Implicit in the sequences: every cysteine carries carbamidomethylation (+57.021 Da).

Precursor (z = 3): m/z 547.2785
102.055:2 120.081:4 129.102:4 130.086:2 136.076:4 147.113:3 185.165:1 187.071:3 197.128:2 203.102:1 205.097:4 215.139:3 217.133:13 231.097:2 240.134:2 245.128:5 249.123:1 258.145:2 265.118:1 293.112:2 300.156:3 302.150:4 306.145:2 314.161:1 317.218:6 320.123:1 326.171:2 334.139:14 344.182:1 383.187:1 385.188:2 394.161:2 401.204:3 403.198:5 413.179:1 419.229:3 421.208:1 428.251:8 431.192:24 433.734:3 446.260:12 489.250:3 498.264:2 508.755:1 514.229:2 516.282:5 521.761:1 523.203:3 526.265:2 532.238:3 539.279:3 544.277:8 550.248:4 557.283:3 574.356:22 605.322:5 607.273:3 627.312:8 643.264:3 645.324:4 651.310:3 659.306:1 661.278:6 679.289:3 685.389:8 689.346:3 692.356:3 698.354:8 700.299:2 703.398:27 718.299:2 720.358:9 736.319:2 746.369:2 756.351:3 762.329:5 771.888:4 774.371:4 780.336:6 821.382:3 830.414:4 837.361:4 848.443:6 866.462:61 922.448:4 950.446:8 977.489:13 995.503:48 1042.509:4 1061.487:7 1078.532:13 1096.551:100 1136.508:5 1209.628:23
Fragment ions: 147.113 = y1, 317.218 = y3, 446.260 = y4, 574.356 = y5, 703.398 = y6, 866.462 = y7, 433.734 = y7 2+, 995.503 = y8, 1096.551 = y9, 1209.628 = y10, 605.322 = y10 2+, 698.354 = y12 2+, 771.888 = y13 2+, 245.128 = b2, 302.150 = b3, 431.192 = b4, 544.277 = b5, 645.324 = b6, 774.371 = b7, 129.102 = y1-H2O, 130.086 = y1-NH3, 428.251 = y4-H2O, 685.389 = y6-H2O, 848.443 = y7-H2O, 977.489 = y8-H2O, 489.250 = y8-H2O 2+, 1078.532 = y9-H2O, 689.346 = y12-H2O 2+, 413.179 = b4-H2O, 526.265 = b5-H2O, 627.312 = b6-H2O, 756.351 = b7-H2O, 217.133 = a2, 403.198 = a4, 516.282 = a5, 746.369 = a7, 187.071 = internal GE, 197.128 = internal IT-H2O, 203.102 = internal TE-CO, 205.097 = internal FG, 215.139 = internal IT, 231.097 = internal TE, 240.134 = internal EK-H2O, 258.145 = internal EK, 265.118 = internal EY-CO, 293.112 = internal EY, 300.156 = internal GEI, 326.171 = internal EIT-H2O, 334.139 = internal FGE, 344.182 = internal EIT, 394.161 = internal TEY, 401.204 = internal GEIT, 421.208 = internal YEK, 523.203 = internal TEYE, 550.248 = internal EYEK, 102.055 = imm E, 120.081 = imm F, 136.076 = imm Y
Possible peptides:
* PFGEITEYEKEGLK 99%
Mods: none
Chemical formula: C75H114N16O25
Calculated monoisotopic mass: 1638.8141 Da
Share of listed intensity explained: 82%
Bond coverage: 12 of 13
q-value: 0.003
Measured neutral mass: 1638.814 Da
Order not shown by the fragments: G12-L13

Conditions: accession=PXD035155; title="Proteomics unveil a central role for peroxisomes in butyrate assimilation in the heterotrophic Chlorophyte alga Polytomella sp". The specimen is from Polytomella sp. SAG 198.80. Sample details: strain: SAG 198.80; material: cells; medium: HBP medium with butyrate (1 gC/L); time: exponential growth phase. The peptides come from proteins digested with trypsin. The spectra were recorded on Q Exactive HF.